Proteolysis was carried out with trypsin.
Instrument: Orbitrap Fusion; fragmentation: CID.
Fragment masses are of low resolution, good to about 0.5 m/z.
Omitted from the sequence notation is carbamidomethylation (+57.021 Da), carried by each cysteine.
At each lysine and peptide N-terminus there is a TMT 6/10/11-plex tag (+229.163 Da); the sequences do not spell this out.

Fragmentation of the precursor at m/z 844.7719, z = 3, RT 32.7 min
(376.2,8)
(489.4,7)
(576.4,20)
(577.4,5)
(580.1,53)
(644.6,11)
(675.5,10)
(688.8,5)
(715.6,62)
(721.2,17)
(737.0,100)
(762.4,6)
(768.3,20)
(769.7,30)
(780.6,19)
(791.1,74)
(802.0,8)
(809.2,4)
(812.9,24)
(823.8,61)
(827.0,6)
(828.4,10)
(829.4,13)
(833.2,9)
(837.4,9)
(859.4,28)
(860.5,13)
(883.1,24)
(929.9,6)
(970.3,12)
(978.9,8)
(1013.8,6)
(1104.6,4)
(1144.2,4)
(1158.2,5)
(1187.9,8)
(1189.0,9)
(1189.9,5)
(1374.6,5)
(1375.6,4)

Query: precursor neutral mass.
Neutral mass = 3 × (m/z − 1.00728) = 2531.294 Da.

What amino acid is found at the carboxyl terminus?
The residue is lysine (K).

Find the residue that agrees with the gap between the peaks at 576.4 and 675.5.
The match is valine (V): gap 99.1, residue mass 99.1.

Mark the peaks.
mz,ion
376.2,y1
489.4,y2
576.4,y3
577.4,y3 13C
580.1,b10++
644.6,b11++
675.5,y4
762.4,y5
780.6,b14++
828.4,b15-H2O++
837.4,b15++
859.4,y6
860.5,y6 13C
929.9,b17++
978.9,b18++

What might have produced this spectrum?
1. SRGGGEGNVDETGNNPSVSLK: high

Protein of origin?
Transcriptional regulator ATRX (ATRX, P46100), residues 1962 to 1982.